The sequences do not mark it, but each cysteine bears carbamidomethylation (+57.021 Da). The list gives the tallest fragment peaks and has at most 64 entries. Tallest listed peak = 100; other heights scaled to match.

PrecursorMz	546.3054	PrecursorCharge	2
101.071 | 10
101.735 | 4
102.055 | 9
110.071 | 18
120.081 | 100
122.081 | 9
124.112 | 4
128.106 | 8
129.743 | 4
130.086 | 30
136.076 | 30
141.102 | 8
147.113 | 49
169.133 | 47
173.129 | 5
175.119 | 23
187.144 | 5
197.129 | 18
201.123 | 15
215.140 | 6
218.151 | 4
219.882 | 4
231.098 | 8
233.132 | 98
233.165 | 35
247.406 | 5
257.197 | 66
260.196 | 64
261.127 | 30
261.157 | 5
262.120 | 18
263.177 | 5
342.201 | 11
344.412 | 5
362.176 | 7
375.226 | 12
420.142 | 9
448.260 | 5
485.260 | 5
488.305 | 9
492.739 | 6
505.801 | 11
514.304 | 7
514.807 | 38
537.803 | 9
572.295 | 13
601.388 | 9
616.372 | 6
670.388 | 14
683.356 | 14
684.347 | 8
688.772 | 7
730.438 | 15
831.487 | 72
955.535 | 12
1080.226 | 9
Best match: M(ox)LTELLDLK, probability 99%
Calculated mass: 1090.5944 Da
Precursor mass error: +1.7 ppm
Bond coverage: 7 of 8
From protein: LP24076p (nis, Q9VQ22)
Residues: 352-360
Organism: Drosophila melanogaster
Order not shown by the fragments: M1-L2
Assignments: imm. E 102.055, y1-NH3 130.086, y1 147.113, b2-CH4SO 197.129, a2 233.132, y2 260.196, b2 261.127, LLD internal 342.201, b3 362.176, y3 375.226, y4 488.305, precursor-CH4SO++ 514.304, y5 601.388, y6 730.438, y7 831.487

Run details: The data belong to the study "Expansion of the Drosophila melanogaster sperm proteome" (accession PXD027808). Sample origin: Drosophila melanogaster. Sample details: strain: w1118; material: sperm from seminal vesicles; time: 7 days old; medium: cornmeal medium. Peptides were produced with trypsin as the protease. Run on Q Exactive.